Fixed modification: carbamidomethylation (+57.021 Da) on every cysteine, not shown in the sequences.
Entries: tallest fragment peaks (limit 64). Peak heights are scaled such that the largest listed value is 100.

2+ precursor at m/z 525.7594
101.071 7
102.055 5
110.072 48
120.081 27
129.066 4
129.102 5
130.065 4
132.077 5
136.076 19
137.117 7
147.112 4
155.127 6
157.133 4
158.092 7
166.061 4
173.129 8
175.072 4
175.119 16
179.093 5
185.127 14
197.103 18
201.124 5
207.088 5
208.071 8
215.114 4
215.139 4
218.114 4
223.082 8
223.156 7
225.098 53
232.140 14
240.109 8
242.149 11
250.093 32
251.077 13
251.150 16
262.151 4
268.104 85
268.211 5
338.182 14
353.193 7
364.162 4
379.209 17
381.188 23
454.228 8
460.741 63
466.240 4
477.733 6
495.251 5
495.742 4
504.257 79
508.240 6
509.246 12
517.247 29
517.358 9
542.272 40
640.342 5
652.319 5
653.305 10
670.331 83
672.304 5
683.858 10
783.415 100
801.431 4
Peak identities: {"101.071": "immonium Q", "110.072": "immonium H", "120.081": "immonium F", "136.076": "immonium Y", "158.092": "y1-NH3", "175.119": "y1", "215.114": "y2-NH3", "223.156": "int(HL-CO)", "232.140": "y2", "240.109": "a2", "242.149": "int(LQ)", "250.093": "b2-H2O", "251.150": "int(HL)", "268.104": "b2", "353.193": "a3", "379.209": "y3", "381.188": "b3", "460.741": "y7^2", "509.246": "b4", "517.247": "p-NH3^2", "542.272": "y4", "653.305": "y5-NH3", "670.331": "y5", "672.304": "b5", "783.415": "y6"}
Sequences that fit:
1) [Carbamyl]-SHLQYFGR | 99%
Calculated monoisotopic mass: 1049.5043 Da; Backbone bonds with an ion: 7 of 7; Protein: Integrin alpha-2 (ITGA2, P17301); Taxon: Homo sapiens

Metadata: The analysed material came from Homo sapiens. Conditions of this sample: material: cells; strain: 143B.TK- and its rho0 derivative (mixed); method: SILAC labelling, Q Exactive; silac mix: rho0 cells versus parental 143B.TK- cells. Digest: trypsin. Note that fragmentation was by HCD.